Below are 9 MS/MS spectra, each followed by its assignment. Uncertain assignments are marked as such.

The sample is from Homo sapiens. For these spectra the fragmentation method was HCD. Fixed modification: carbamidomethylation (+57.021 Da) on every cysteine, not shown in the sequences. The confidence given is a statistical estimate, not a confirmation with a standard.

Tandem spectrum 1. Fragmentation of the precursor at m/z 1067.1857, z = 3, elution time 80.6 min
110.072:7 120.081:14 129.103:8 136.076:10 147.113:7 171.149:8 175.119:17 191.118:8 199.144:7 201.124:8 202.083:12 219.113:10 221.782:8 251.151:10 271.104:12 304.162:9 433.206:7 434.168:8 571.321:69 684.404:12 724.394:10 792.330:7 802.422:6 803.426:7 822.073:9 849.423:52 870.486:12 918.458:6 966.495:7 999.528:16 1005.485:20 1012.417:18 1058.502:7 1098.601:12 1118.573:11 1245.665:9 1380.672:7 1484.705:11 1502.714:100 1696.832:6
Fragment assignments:
* 120.081 = F immonium
* 129.103 = y1-H2O
* 136.076 = Y immonium
* 147.113 = y1
* 571.321 = y5
* 684.404 = y6
* 870.486 = y7
* 999.528 = y8
* 1098.601 = y9
* 1245.665 = y10
* 1696.832 = y14
Best hit: KEVDEQMLSVQ(deam)SKNSSYFVEWIPNNVK
Certainty: 35%
Alternatives: KEVDEQ(deam)MLSVQSKNSSYFVEWIPNNVK (35%); KEVDEQMLSVQSKNSSYFVEWIPNNVK at M+1 (10%); KEVDEQMLSVQSKN(deam)SSYFVEWIPNNVK (10%)
Protein: Tubulin beta-4A chain (TUBB4A, P04350); Species: Homo sapiens

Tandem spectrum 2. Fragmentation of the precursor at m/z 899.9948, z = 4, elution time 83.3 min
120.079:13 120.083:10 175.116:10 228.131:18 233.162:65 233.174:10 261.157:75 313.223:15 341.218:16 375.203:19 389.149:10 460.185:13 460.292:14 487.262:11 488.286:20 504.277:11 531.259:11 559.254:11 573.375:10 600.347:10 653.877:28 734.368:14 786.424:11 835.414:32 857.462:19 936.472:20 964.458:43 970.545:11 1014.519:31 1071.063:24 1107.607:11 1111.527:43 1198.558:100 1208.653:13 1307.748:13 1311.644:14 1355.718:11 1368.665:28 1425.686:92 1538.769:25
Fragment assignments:
* 120.079 = F immonium
* 175.116 = y1
* 341.218 = internal-IGGL
* 375.203 = internal-FIGG
* 504.277 = y4
* 600.347 = b13(3+)
* 734.368 = y6
* 835.414 = y7
* 964.458 = y8
* 1111.527 = y9
* 1198.558 = y10
* 1311.644 = y11
* 1368.665 = y12
* 1425.686 = y13
* 1538.769 = y14
Best hit: (ac)-LERKKREKEQFRKLFIGGLSFETTEESLR
Certainty: 90%
PTMs: acetylation on the N-terminus; Theoretical neutral mass: 3595.9475 Da; Precursor mass error: +0.7 ppm; Protein: Heterogeneous nuclear ribonucleoproteins A2/B1 (HNRNPA2B1, P22626); Species: Homo sapiens

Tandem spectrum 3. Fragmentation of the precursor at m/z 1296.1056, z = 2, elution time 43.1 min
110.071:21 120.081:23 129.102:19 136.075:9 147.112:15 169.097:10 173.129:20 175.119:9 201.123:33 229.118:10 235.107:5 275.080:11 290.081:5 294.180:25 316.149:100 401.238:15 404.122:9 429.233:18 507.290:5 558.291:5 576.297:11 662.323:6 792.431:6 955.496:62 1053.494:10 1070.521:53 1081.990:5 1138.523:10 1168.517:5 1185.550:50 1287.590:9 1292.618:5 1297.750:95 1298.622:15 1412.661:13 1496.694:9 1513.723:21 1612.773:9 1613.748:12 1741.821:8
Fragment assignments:
* 120.081 = F immonium
* 129.102 = y1-H2O
* 136.075 = Y immonium
* 147.112 = y1
* 173.129 = a2
* 201.123 = b2
* 229.118 = internal-LD
* 275.080 = internal-NC
* 290.081 = internal-CE
* 294.180 = y2
* 316.149 = b3
* 401.238 = a4
* 404.122 = internal-NCE
* 429.233 = b4
* 507.290 = y4
* 558.291 = b5-H2O
* 576.297 = b5
* 792.431 = y6
* 955.496 = y7
* 1053.494 = y8-NH3
* 1070.521 = y8
* 1081.990 = y17(2+)
* 1138.523 = y18(2+)
* 1168.517 = y9-NH3
* 1185.550 = y9
* 1287.590 = parent-NH3(2+)
* 1298.622 = y10
* 1412.661 = y11
* 1496.694 = y12-NH3
* 1513.723 = y12
* 1741.821 = y14
Best hit: SLDLFNCEVTNLN(deam)DYRENVFK
Certainty: 99%
PTMs: deamidation on N13; Theoretical neutral mass: 2590.2010 Da; Precursor mass error: -1.7 ppm; Protein: Acidic leucine-rich nuclear phosphoprotein 32 family member A (ANP32A, P39687); Species: Homo sapiens

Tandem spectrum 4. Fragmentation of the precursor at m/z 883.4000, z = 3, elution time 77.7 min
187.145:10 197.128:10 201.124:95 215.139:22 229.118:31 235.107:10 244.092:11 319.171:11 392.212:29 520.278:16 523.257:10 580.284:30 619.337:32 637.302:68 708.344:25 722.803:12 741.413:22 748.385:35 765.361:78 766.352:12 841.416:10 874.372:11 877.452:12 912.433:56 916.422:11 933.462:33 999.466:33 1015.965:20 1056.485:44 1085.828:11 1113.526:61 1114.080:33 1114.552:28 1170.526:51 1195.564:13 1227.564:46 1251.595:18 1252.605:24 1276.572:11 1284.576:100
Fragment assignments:
* 235.107 = internal-FS
* 319.171 = y3
* 523.257 = y5
* 580.284 = y6
* 637.302 = y7
* 708.344 = y8
* 722.803 = y17(2+)
* 765.361 = y9
* 874.372 = y20-H2O(2+)
* 912.433 = y10
* 999.466 = y11
* 1056.485 = y12
* 1113.526 = y13
* 1170.526 = y14
* 1227.564 = y15
* 1284.576 = y16
Best hit: (ac)-RRSGGGGGRFSSCGGGGGSFGAGGGFGSR
Certainty: 99%
PTMs: acetylation on the N-terminus; Theoretical neutral mass: 2647.1807 Da; Precursor mass error: -0.9 ppm; Protein: Keratin, type II cytoskeletal 1 (KRT1, P04264); Species: Homo sapiens

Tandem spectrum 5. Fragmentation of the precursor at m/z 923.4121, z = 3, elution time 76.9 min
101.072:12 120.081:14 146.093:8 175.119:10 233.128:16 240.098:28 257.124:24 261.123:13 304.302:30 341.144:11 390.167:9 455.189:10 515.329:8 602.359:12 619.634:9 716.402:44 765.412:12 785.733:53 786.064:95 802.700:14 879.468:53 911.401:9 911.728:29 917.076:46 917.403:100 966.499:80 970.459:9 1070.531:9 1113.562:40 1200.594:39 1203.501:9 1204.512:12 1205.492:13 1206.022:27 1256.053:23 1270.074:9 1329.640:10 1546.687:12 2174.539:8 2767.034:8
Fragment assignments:
* 120.081 = F immonium
* 175.119 = y1
* 233.128 = internal-PY-CO
* 261.123 = internal-PY
* 390.167 = internal-PYE
* 515.329 = y4
* 602.359 = y5
* 716.402 = y6
* 879.468 = y7
* 917.403 = parent-H2O(3+)
* 966.499 = y8
* 1113.562 = y9
* 1200.594 = y10
* 1204.512 = b10-H2O
* 1329.640 = y11
* 1546.687 = y13
Best hit: TGEKPYECKECGESFSYNSNLIR
Certainty: 90%
PTMs: only the fixed ones; Theoretical neutral mass: 2767.2218 Da; Precursor mass error: -2.6 ppm; Protein: Zinc finger and SCAN domain-containing protein 2 (ZSCAN2, Q7Z7L9); Species: Homo sapiens

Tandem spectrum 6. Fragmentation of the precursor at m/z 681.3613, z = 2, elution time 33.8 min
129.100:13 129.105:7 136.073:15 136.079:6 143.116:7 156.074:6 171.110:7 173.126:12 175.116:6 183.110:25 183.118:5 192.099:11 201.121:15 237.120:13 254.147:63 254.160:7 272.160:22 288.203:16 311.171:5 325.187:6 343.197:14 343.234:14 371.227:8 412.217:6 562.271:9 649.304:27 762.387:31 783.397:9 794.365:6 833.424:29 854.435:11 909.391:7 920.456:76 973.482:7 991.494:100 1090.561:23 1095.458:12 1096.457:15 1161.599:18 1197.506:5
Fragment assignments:
* 136.073 = Y immonium
* 156.074 = y1
* 173.126 = a2
* 183.110 = b2-H2O
* 201.121 = b2
* 254.147 = b3-H2O
* 272.160 = b3
* 343.197 = internal-TAVA
* 343.234 = a4
* 371.227 = b4
* 562.271 = y4
* 649.304 = y5
* 762.387 = y6
* 833.424 = y7
* 920.456 = y8
* 973.482 = y9-H2O
* 991.494 = y9
* 1090.561 = y10
* 1161.599 = y11
Best hit: VTAVASALSSRYH
Certainty: 99%
PTMs: none; Theoretical neutral mass: 1360.7099 Da; Precursor mass error: -1.4 ppm; Protein: Hemoglobin subunit gamma-1 (HBG1, P69891); Species: Homo sapiens

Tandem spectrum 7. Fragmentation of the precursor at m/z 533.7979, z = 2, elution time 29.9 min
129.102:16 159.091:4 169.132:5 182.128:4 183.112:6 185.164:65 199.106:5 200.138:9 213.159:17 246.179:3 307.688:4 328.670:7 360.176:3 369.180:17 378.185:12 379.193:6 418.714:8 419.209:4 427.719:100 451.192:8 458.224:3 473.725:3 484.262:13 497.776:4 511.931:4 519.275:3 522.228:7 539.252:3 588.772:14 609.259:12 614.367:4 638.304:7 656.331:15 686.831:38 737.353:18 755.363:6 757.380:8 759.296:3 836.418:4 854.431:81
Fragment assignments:
* 185.164 = a2
* 199.106 = internal-PT
* 213.159 = b2
* 246.179 = y2
* 328.670 = y6(2+)
* 379.193 = y7(2+)
* 418.714 = y8-H2O(2+)
* 419.209 = y8-NH3(2+)
* 427.719 = y8(2+)
* 451.192 = internal-PTHD
* 484.262 = y9(2+)
* 519.275 = y5
* 522.228 = internal-PTHDA
* 609.259 = internal-PTHDAS
* 656.331 = y6
* 757.380 = y7
* 836.418 = y8-H2O
* 854.431 = y8
Best hit: VLPTHDASKV
Certainty: 99%
PTMs: none; Theoretical neutral mass: 1065.5819 Da; Precursor mass error: -0.6 ppm; Protein: Filamin-A (FLNA, P21333); Species: Homo sapiens

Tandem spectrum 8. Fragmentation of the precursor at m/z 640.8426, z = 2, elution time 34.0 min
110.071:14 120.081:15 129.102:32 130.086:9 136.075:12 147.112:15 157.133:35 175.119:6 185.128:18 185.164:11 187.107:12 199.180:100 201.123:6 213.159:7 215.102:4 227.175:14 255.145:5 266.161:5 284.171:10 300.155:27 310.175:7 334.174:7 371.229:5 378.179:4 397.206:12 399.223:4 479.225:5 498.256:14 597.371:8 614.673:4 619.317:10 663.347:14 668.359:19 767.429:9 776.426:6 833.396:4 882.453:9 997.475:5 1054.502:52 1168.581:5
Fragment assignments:
* 129.102 = y1-H2O
* 130.086 = y1-NH3
* 136.075 = Y immonium
* 147.112 = y1
* 187.107 = internal-DV-CO
* 199.180 = a2
* 215.102 = internal-DV
* 227.175 = b2
* 310.175 = y2
* 371.229 = a4
* 397.206 = y3
* 399.223 = b4
* 498.256 = y4
* 668.359 = y6
* 767.429 = y7
* 882.453 = y8
* 997.475 = y9
* 1054.502 = y10
Best hit: LIGDDVGLTSYK
Certainty: 90%
PTMs: none; Theoretical neutral mass: 1279.6660 Da; Precursor mass error: +3.6 ppm; Protein: Nuclear cap-binding protein subunit 3 (NCBP3, Q53F19); Species: Homo sapiens

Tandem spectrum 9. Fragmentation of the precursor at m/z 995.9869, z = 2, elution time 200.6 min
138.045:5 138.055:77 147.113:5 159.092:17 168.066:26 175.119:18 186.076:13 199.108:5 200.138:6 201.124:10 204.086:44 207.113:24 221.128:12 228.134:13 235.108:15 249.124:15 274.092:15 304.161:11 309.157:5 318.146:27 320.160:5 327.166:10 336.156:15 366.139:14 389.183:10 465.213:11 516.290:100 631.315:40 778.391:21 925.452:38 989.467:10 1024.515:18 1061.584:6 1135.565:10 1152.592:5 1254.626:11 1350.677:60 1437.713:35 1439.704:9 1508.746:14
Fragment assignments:
* 175.119 = y1
* 199.108 = internal-PT
* 200.138 = internal-QV-CO
* 207.113 = a2
* 221.128 = internal-FT-CO
* 228.134 = internal-QV
* 235.108 = b2
* 249.124 = internal-FT
* 309.157 = internal-PTQ-H2O
* 318.146 = b3-H2O
* 320.160 = internal-TFA
* 327.166 = internal-PTQ
* 336.156 = b3
* 465.213 = b4-H2O
* 516.290 = y5
* 631.315 = y6
* 778.391 = y7
* 925.452 = y8
* 1024.515 = y9
* 1135.565 = y10-NH3
* 1152.592 = y10
* 1350.677 = y12
* 1437.713 = y13
* 1508.746 = y14
Best hit: SFTFASPTQVFFN(deam)GANVR
Certainty: 99%
PTMs: deamidation on N13; Theoretical neutral mass: 1989.9585 Da; Precursor mass error: +0.4 ppm; Protein: ATP synthase F(1) complex subunit delta, mitochondrial (ATP5F1D, P30049); Species: Homo sapiens